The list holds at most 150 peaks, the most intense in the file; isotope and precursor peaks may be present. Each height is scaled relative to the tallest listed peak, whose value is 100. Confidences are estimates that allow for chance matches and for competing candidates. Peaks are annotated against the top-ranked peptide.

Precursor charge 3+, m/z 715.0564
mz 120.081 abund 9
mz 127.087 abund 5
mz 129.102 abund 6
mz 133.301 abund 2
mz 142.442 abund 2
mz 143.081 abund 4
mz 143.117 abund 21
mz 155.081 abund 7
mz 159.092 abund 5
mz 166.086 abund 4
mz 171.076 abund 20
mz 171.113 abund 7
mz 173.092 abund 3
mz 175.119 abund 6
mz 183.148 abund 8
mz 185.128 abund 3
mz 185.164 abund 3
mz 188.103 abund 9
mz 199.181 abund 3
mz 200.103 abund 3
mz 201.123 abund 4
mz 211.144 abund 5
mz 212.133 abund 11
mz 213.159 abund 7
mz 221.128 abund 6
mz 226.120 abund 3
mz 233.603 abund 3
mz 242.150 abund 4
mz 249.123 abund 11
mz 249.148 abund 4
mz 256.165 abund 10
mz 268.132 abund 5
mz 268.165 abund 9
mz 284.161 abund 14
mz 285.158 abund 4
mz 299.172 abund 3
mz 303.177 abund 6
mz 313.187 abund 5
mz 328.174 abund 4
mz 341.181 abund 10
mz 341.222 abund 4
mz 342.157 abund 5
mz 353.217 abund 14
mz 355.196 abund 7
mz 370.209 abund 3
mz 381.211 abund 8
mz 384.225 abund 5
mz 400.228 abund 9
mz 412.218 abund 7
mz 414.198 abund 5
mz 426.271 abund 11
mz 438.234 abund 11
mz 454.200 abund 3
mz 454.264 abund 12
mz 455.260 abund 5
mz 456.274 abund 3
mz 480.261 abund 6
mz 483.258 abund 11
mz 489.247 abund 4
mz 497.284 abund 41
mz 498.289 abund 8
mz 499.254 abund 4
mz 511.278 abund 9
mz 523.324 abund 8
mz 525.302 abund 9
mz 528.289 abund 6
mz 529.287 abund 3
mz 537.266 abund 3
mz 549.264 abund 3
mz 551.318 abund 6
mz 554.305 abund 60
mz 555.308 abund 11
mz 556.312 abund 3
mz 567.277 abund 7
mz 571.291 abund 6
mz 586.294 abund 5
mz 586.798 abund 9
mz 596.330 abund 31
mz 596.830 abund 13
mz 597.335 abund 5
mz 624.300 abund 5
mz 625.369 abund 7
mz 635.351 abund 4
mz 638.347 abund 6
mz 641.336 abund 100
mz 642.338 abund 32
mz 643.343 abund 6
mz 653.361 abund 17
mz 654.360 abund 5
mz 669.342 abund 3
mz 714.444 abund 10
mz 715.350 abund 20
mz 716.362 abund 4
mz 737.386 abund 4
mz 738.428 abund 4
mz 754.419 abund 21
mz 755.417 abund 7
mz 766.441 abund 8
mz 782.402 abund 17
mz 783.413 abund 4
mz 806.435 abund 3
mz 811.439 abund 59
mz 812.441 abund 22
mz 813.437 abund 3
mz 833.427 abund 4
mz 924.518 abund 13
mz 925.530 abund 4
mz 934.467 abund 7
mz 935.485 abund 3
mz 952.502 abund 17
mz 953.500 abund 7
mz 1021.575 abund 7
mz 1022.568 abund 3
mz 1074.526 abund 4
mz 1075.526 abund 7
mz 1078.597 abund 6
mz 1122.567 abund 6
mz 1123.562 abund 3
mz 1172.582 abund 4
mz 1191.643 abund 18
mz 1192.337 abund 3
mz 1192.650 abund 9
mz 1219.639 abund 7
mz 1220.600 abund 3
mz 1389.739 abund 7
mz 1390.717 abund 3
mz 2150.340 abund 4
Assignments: {"175.12": "y1", "303.18": "y3", "400.23": "y4", "497.28": "y5", "249.15": "y5++", "554.31": "y6", "641.34": "y7", "754.42": "y8", "811.44": "y9", "924.52": "y10", "1021.58": "y11", "1078.60": "y12", "1191.64": "y13", "596.33": "y13++", "171.11": "b2", "284.16": "b3", "341.18": "b4", "454.26": "b5", "525.30": "b6", "653.36": "b8", "766.44": "b9", "952.50": "b11", "1122.57": "b13", "1219.64": "b14", "1389.74": "b16", "480.26": "y5-NH3", "624.30": "y7-NH3", "737.39": "y8-NH3", "635.35": "b8-H2O", "143.12": "a2", "256.17": "a3", "313.19": "a4", "426.27": "a5", "625.37": "a8", "127.09": "internal-GP-CO", "143.08": "internal-P[Oxidation]G-CO", "155.08": "internal-GP", "171.08": "internal-P[Oxidation]G", "183.15": "internal-PL-CO", "185.13": "internal-IA", "200.10": "internal-AGA", "201.12": "internal-IS", "211.14": "internal-PL", "226.12": "internal-PGA", "242.15": "internal-GIA", "268.13": "internal-P[Oxidation]GP", "268.17": "internal-GPL", "299.17": "internal-GIAG", "355.20": "internal-P[Oxidation]GIA", "381.21": "internal-P[Oxidation]GPL", "412.22": "internal-P[Oxidation]GIAG", "438.23": "internal-P[Oxidation]GPLG", "483.26": "internal-P[Oxidation]GIAGA", "551.32": "internal-P[Oxidation]GPLGI", "455.26": "b5 M+1", "498.29": "y5 M+1", "555.31": "y6 M+1", "556.31": "y6 M+2", "596.83": "y13++ M+1", "597.34": "y13++ M+2", "642.34": "y7 M+1", "643.34": "y7 M+2", "654.36": "b8 M+1", "755.42": "y8 M+1", "812.44": "y9 M+1", "813.44": "y9 M+2", "925.53": "y10 M+1", "953.50": "b11 M+1", "1022.57": "y11 M+1", "1123.56": "b13 M+1", "1192.65": "y13 M+1"}
Best hit: GLP[Oxidation]GIAGALGEP[Oxidation]GPLGISGPPGAR [70%]
Neutral mass: 2142.147 Da

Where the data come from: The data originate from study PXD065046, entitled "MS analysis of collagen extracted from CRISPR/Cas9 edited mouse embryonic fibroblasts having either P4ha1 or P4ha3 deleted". The sample was sourced from Mus musculus. Experimental condition: material: purified collagen from cell culture medium. The peptides come from proteins digested with trypsin. Fragmentation: HCD; instrument: Q Exactive HF.